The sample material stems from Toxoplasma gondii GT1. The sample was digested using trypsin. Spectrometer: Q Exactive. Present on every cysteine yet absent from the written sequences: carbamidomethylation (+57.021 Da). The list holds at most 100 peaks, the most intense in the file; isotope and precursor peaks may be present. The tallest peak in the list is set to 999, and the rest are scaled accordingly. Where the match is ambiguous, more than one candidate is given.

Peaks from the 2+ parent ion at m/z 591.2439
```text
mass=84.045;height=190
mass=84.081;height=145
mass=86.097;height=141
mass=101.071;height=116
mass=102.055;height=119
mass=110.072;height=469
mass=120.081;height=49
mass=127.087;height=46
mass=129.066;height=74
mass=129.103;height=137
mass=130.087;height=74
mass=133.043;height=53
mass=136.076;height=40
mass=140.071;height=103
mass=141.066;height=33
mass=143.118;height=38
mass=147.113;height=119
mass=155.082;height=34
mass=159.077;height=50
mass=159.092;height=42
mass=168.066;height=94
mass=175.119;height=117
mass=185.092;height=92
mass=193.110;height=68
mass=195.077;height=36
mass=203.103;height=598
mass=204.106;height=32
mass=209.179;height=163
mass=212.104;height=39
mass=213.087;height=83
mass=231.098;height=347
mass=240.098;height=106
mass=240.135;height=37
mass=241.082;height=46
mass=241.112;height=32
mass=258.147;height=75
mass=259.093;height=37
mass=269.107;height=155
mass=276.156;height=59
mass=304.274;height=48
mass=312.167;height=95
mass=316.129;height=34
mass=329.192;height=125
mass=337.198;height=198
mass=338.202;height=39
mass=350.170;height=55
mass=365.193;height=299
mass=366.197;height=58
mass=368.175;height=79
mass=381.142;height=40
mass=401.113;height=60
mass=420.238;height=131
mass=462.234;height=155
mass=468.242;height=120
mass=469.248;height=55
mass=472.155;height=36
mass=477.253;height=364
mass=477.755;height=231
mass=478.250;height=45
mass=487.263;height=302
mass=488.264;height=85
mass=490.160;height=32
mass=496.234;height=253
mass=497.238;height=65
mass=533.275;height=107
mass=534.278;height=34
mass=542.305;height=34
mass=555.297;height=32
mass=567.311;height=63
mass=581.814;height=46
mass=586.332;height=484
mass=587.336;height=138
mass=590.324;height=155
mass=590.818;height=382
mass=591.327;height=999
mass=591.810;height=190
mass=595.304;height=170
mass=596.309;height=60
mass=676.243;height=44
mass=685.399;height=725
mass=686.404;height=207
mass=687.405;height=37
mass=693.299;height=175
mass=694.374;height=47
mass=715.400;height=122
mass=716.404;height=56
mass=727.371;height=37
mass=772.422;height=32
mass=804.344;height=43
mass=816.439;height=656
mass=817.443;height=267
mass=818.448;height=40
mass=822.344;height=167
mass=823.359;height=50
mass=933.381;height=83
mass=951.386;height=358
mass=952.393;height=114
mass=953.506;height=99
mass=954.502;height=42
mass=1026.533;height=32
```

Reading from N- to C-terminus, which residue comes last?
Lysine, written K.

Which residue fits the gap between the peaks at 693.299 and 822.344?
Observed 129.045, residue mass 129.043, matched to glutamate (E).

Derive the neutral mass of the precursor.
Applying (m/z − 1.00728) × 2 yields 1180.473 Da.

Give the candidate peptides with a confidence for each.
TEEECAWEK
How sure: very high, 99%

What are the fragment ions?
[(84.045, "imm. E-H2O"), (84.081, "imm. K-NH3"), (102.055, "imm. E"), (129.103, "y1-H2O"), (130.087, "y1-NH3"), (133.043, "imm. C(cam)"), (147.113, "y1"), (159.092, "imm. W"), (203.103, "a2"), (204.106, "a2 M+1"), (213.087, "b2-H2O"), (231.098, "b2"), (258.147, "y2-H2O"), (276.156, "y2"), (462.234, "y3"), (490.160, "EECA internal"), (533.275, "y4"), (534.278, "y4 M+1"), (693.299, "y5"), (822.344, "y6"), (933.381, "y7-H2O"), (951.386, "y7"), (952.393, "y7 M+1")]
Probably co-isolated: AGVHMVVGTPGR, charge 2, m/z 590.82; its peaks: b2 129.066, y1 175.119, y3 329.192, b4 365.193, y5 487.263, b5 496.234, y6 586.332, b6 595.304, y7 685.399, b7 694.374, y8 816.439